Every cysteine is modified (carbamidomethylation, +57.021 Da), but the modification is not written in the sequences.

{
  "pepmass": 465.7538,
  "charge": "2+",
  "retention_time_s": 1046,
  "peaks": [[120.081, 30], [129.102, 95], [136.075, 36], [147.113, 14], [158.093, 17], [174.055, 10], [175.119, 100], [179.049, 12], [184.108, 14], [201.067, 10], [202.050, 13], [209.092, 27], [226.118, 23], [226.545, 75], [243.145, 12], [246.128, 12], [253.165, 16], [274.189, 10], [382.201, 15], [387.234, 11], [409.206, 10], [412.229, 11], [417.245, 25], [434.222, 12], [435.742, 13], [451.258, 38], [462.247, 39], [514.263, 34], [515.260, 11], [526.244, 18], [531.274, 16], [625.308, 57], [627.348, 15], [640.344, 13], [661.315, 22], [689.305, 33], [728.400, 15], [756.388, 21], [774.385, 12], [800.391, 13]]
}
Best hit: RIDEIER, fairly high
Modifications: none
Calculated mass: 929.4930 Da
Mass error: +0.0 ppm
Intensity explained: 25%
Cleavages seen: 4 of 6
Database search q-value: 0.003
Protein match: SLH domain-containing protein (CBS1_02230, A0ABX5QR12)
Position in protein: 496-502
Precursor neutral mass: 929.493 Da
Order not fixed by the main ion series: R1-I2, D3-E4
Labelled peaks: y1-NH3 at 158.093, y1 at 175.119, b2-NH3 at 253.165, y3 at 417.245, b4 at 514.263, b5 at 627.348, y5 at 661.315, b6 at 756.388

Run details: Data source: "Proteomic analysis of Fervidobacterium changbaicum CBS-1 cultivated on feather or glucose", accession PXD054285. The origin of the sample is Fervidobacterium changbaicum. Recorded for this sample: strain: CBS-1; genome: CP026721. The digest was prepared with trypsin. The experiment used Orbitrap Exploris 480 as its mass spectrometer.